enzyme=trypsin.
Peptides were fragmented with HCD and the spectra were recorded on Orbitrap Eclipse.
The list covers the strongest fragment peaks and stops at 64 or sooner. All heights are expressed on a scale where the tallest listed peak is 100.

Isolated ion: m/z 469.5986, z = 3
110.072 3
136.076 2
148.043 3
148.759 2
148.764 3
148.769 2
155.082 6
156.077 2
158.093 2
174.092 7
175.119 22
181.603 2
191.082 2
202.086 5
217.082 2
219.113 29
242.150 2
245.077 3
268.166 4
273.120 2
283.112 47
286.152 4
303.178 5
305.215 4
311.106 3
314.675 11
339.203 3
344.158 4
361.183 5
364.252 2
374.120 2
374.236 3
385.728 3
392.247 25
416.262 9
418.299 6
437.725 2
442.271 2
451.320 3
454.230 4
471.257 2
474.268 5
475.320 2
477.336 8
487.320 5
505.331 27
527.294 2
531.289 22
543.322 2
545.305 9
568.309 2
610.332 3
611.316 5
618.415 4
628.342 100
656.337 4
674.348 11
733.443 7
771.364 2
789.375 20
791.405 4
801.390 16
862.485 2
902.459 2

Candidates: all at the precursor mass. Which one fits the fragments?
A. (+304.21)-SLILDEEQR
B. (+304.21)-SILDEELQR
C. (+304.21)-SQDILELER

(+304.21)-SILDEELQR, labeled B. Compare the matched b and y ions: 7 for A, 12 for B and 2 for C.

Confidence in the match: confident
Explained peaks: 175.12 y1, 303.18 y2, 416.26 y3, 545.31 y4, 674.35 y5, 789.38 y6, 902.46 y7, 392.25 b1, 505.33 b2, 618.42 b3, 733.44 b4, 862.49 b5, 158.09 y1-17, 286.15 y2-17, 527.29 y4-18, 656.34 y5-18, 771.36 y6-18, 487.32 b2-18, 364.25 a1, 477.34 a2, 374.12 internal DEE, 305.22 intact tag